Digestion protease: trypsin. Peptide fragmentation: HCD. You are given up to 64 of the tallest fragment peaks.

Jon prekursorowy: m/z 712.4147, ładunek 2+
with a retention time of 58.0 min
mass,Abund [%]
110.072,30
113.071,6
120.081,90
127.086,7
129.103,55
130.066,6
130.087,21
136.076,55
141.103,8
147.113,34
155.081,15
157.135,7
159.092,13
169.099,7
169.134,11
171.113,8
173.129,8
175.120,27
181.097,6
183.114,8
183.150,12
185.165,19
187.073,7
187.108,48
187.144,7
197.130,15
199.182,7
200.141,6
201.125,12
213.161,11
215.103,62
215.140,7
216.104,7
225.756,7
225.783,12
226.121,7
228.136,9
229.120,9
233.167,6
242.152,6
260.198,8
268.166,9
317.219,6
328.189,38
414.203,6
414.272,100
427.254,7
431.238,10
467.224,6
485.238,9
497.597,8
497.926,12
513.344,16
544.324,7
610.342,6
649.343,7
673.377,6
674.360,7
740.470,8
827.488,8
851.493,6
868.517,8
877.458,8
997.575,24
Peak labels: y1 147.11, y2 260.20, y3 317.22, y4 414.27, y5 513.34, y7 740.47, y8 868.52, y9 997.58, b2 215.10, b3 328.19, b4 427.25, y1-H2O 129.10, y1-NH3 130.09, y8-NH3 851.49, a2 187.11, int(PGI) 268.17, int(EQNI) 485.24
Ranking: {"DVLVEQNIVPGIK": "99%"}
Precursor error: +4.6 ppm; Intensity explained: 45%; Backbone bonds with an ion: 10 of 12; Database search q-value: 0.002; Measured neutral mass: 1422.815 Da; Termini: one end was not made by the enzyme; Order not fixed by the main ion series: D1-V2, N7-I8